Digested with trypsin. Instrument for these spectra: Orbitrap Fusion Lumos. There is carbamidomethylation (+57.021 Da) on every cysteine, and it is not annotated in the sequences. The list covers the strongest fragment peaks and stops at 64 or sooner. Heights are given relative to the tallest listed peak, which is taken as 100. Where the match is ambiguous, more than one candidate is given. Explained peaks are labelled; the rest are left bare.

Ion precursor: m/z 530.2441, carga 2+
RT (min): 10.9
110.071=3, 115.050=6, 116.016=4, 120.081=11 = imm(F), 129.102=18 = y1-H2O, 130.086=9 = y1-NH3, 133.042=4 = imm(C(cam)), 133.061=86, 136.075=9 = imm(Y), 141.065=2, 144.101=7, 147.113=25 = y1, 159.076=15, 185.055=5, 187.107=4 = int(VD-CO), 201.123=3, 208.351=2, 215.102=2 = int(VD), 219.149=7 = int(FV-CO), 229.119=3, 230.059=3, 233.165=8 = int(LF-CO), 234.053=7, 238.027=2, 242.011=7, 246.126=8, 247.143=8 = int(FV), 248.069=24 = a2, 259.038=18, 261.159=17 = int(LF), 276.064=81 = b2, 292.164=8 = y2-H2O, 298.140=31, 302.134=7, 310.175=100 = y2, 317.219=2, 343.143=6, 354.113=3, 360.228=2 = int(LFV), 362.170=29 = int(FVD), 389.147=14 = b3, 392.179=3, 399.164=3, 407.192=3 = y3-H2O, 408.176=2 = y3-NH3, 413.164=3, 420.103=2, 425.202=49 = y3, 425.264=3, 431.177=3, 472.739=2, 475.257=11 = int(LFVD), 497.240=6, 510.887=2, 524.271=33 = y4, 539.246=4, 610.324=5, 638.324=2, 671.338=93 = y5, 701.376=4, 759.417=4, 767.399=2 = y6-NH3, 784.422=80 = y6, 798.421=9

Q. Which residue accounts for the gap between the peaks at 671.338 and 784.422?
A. With a residue mass of 113.084, leucine or isoleucine (L/I) matches the gap of 113.084.

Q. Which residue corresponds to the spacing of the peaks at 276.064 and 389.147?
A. Gap of 113.083 observed, consistent with residue mass 113.084 for leucine or isoleucine (L/I).

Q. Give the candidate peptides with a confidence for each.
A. {"DCLFVDYK": "99%"}